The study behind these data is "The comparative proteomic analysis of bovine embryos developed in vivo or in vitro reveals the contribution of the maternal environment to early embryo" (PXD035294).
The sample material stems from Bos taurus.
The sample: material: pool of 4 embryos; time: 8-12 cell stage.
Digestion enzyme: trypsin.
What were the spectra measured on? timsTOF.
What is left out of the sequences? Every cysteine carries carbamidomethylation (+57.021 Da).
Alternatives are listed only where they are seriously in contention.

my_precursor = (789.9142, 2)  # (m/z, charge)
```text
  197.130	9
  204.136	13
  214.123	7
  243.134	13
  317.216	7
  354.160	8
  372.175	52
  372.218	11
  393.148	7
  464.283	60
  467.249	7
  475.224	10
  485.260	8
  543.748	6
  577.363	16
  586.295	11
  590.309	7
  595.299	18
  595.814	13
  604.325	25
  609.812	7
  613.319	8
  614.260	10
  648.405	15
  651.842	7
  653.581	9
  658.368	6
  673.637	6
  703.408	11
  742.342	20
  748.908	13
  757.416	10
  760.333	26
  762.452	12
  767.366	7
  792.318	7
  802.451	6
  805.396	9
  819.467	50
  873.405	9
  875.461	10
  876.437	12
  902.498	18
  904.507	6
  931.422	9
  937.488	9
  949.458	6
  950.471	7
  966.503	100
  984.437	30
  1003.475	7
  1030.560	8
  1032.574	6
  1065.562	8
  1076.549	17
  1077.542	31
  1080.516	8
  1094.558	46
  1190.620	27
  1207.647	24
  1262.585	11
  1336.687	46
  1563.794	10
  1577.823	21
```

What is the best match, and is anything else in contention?
ELELQM[Oxidation]GNALFIGK
Certainty: near certain

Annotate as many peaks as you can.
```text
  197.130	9 unassigned
  204.136	13 y2
  214.123	7 unassigned
  243.134	13 b2
  317.216	7 y3
  354.160	8 b3-H2O
  372.175	52 b3
  372.218	11 unassigned
  393.148	7 unassigned
  464.283	60 y4
  467.249	7 b4-H2O
  475.224	10 unassigned
  485.260	8 b4
  543.748	6 unassigned
  577.363	16 y5
  586.295	11 unassigned
  590.309	7 unassigned
  595.299	18 b5-H2O
  595.814	13 y11-NH3++
  604.325	25 y11++
  609.812	7 unassigned
  613.319	8 b5
  614.260	10 unassigned
  648.405	15 y6
  651.842	7 unassigned
  653.581	9 unassigned
  658.368	6 unassigned
  673.637	6 unassigned
  703.408	11 unassigned
  742.342	20 b6-H2O
  748.908	13 unassigned
  757.416	10 unassigned
  760.333	26 unassigned
  762.452	12 y7
  767.366	7 unassigned
  792.318	7 unassigned
  802.451	6 y8-NH3
  805.396	9 unassigned
  819.467	50 y8
  873.405	9 unassigned
  875.461	10 unassigned
  876.437	12 unassigned
  902.498	18 unassigned
  904.507	6 unassigned
  931.422	9 b8
  937.488	9 unassigned
  949.458	6 unassigned
  950.471	7 unassigned
  966.503	100 y9
  984.437	30 b9-H2O
  1003.475	7 unassigned
  1030.560	8 y10-CH4SO
  1032.574	6 unassigned
  1065.562	8 unassigned
  1076.549	17 unassigned
  1077.542	31 y10-NH3
  1080.516	8 unassigned
  1094.558	46 y10
  1190.620	27 y11-NH3
  1207.647	24 y11
  1262.585	11 b11
  1336.687	46 y12
  1563.794	10 unassigned
  1577.823	21 unassigned
```

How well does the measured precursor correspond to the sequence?
The calculated value is m/z 789.9134, and the resulting error is +1.0 ppm.

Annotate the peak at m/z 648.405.
Ion: y6. m/z: 648.405. Corresponds to the last 6 residues (ALFIGK), charge 1+.

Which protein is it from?
Thyroxine-binding globulin (SERPINA7, Q9TT36), residues 123 to 136.